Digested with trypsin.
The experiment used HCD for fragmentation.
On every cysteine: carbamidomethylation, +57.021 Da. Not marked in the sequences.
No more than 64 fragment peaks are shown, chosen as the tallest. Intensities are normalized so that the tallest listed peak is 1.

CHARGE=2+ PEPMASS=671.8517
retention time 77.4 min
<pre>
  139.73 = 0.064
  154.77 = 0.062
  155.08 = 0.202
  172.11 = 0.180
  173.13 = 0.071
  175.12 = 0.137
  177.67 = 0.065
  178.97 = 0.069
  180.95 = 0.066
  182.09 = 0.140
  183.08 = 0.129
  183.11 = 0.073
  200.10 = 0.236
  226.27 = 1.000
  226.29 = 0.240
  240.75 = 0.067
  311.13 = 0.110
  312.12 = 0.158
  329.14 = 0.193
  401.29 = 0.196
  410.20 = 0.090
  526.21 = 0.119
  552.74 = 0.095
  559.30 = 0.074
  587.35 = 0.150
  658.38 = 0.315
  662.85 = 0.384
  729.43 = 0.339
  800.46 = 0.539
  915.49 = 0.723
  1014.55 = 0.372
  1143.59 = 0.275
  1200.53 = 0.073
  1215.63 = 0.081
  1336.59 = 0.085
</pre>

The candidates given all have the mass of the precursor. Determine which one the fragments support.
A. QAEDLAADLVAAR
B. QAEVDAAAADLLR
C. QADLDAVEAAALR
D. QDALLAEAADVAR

Candidate B. How many b and y ions match? 5 for A, 11 for B, 6 for C and 2 for D.

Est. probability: 0.99
Ion assignments:
- y1+, 175.12
- y3+, 401.29
- y5+, 587.35
- y6+, 658.38
- y7+, 729.43
- y8+, 800.46
- y9+, 915.49
- y10+, 1014.55
- y11+, 1143.59
- b2+, 200.10
- b3+, 329.14
- b2-H2O+, 182.09
- b2-NH3+, 183.08
- b3-H2O+, 311.13
- b3-NH3+, 312.12
- b4-H2O+, 410.20
- b5-NH3+, 526.21
- a2+, 172.11
- p-H2O++, 662.85